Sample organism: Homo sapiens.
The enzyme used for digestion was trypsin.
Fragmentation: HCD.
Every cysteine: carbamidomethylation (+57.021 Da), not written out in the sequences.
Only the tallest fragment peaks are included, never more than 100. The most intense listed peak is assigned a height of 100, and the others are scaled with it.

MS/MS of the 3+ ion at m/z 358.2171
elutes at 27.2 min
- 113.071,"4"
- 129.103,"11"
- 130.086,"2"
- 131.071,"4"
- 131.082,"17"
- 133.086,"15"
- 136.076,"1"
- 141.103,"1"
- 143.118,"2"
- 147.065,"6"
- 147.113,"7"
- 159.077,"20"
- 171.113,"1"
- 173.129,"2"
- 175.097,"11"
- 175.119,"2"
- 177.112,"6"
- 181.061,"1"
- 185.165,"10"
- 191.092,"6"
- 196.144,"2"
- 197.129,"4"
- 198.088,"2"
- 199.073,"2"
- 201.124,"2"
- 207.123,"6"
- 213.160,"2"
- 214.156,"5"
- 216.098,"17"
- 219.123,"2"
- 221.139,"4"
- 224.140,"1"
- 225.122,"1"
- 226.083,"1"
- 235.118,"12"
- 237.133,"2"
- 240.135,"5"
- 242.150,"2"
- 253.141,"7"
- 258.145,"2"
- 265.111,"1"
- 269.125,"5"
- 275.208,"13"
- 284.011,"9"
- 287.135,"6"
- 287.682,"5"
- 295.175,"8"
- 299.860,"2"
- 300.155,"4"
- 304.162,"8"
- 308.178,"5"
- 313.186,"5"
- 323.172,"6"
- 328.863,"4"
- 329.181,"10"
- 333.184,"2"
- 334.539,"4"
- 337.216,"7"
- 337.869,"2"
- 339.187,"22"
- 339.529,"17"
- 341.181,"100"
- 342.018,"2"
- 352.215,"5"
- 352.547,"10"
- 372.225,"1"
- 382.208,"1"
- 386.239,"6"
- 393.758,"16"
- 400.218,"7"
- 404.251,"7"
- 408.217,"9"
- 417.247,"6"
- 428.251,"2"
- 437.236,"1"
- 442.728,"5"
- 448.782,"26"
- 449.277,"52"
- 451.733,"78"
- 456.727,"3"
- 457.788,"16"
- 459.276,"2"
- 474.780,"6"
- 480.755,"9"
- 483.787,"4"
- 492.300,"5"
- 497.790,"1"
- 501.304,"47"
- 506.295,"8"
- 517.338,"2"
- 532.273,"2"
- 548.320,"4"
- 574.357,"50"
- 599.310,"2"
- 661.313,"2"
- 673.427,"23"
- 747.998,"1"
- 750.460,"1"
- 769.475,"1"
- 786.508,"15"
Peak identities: y1 +K = 147.113, y2 +K = 275.208, y3 +E = 404.251, y4 +I = 517.338, y5 +G = 574.357, y5 2+ = 287.682, y6 +V = 673.427, y6 2+ = 337.216, y7 +L = 786.508, y7 2+ = 393.758, y8 2+ +Q = 457.788, y9 2+ +S = 501.304, y9 3+ = 334.539, b2 +AS = 159.077, b3 +Q = 287.135, b4 +L = 400.218, y1-H2O = 129.103, y1-NH3 = 130.086, y3-H2O = 386.239, y8-H2O 2+ = 448.782, y8-NH3 2+ = 449.277, y9-H2O 2+ = 492.300, b3-H2O = 269.125, b4-H2O = 382.208, a2 = 131.082, a4 = 372.225, prec-H2O 3+ = 352.215, int. GI-CO = 143.118, int. GI = 171.113, int. LV-CO = 185.165, int. SQ-H2O = 198.088, int. LV = 213.160, int. QL-CO = 214.156, int. SQ = 216.098, int. EK-H2O = 240.135, int. QL = 242.150, int. EK = 258.145, int. GIE = 300.155, int. SQL = 329.181, int. SQLV = 428.251
Potential peptides:
* ASQLVGIEKK (0.99)
Mods: none
Molecular formula: C47H85N13O15
Calculated mass: 1071.6288 Da
Precursor error: +0.6 ppm
Explained intensity: 49%
Protein match: Ubiquitin-conjugating enzyme E2 T (UBE2T, Q9NPD8)
Protein positions: 183-192